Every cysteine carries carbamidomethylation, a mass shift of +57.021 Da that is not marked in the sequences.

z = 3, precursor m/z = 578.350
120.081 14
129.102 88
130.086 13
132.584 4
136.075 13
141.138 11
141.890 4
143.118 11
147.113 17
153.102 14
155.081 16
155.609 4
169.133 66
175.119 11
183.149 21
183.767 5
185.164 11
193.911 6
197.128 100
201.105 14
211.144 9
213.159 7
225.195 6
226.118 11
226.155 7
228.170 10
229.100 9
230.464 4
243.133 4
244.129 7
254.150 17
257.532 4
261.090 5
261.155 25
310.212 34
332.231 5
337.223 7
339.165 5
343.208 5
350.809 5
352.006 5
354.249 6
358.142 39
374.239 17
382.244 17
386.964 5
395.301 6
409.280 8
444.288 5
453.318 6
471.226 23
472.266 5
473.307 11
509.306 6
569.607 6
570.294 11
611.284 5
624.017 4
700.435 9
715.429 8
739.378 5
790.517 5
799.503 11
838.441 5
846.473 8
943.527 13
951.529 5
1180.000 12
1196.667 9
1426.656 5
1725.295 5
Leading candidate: (+26)-VAIVKPGVPMEIVLNK [85%]
Theoretical neutral mass: 1732.0321 Da; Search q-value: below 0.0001; Taxon: Homo sapiens; Residues whose order the peaks leave open: V1-A2, P6-V8, E11-I12
What each peak is: y1-H2O (129.102), y1-NH3 (130.086), y1 (147.113), a2 (169.133), b2 (197.128), y2-NH3 (244.129), internal PGV (254.150), y2 (261.155), b3 (310.212), b7-H2O^2+ (337.223), internal PME (358.142), y3 (374.239), internal VKPG (382.244), b4 (409.280), b9^2+ (444.288), internal PMEI (471.226), y8^2+ (472.266), y4 (473.307), internal PMEIV (570.294), internal PGVPME (611.284), y6 (715.429), b8 (790.517), y7 (846.473), y8 (943.527), y11 (1196.667)

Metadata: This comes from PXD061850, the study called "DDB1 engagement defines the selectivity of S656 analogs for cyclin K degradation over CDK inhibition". The sample material stems from Homo sapiens. Enzymatic digestion was performed using trypsin. Fragmentation by HCD; spectra measured on Q Exactive HF.